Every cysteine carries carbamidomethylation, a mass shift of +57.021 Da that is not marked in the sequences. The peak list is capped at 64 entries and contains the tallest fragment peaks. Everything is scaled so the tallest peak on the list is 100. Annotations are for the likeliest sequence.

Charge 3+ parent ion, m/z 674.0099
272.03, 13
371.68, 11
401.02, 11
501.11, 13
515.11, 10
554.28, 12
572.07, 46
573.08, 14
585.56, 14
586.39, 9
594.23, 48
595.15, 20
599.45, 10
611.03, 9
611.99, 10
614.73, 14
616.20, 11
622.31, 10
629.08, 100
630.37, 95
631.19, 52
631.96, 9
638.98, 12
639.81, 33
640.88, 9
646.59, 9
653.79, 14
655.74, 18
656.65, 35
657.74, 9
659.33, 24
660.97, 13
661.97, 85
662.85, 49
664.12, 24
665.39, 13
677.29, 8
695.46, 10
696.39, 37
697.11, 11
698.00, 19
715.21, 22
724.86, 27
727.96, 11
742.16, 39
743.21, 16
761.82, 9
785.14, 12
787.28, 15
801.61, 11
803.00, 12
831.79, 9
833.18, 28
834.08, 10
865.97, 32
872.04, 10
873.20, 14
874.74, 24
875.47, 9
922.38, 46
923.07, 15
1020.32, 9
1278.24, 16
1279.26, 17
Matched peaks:
272.03	y(2)
401.02	y(3)
515.11	y(4)
572.07	y(5)
629.08	y(6)
742.16	y(7)
371.68	y(7)^2+
594.23	y(11)^2+
833.18	b(8)
639.81	b(12)^2+
696.39	b(13)^2+
724.86	b(14)^2+
874.74	b(17)^2+
865.97	b(17)-H2O^2+
501.11	y(10)^2+ or b(9)-H2O^2+
573.08	y(5) isotope
743.21	y(7) isotope
834.08	b(8) isotope
Putative peptide: YLDSLAGLWSTALGGNEPR 99%
Molecular formula: C90H138N24O29
Error: +0.8 ppm
Measured neutral mass: 2019.008 Da

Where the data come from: Proteolytic enzyme: trypsin. Fragmentation type: CID. Fragment tolerance: 0.5 m/z.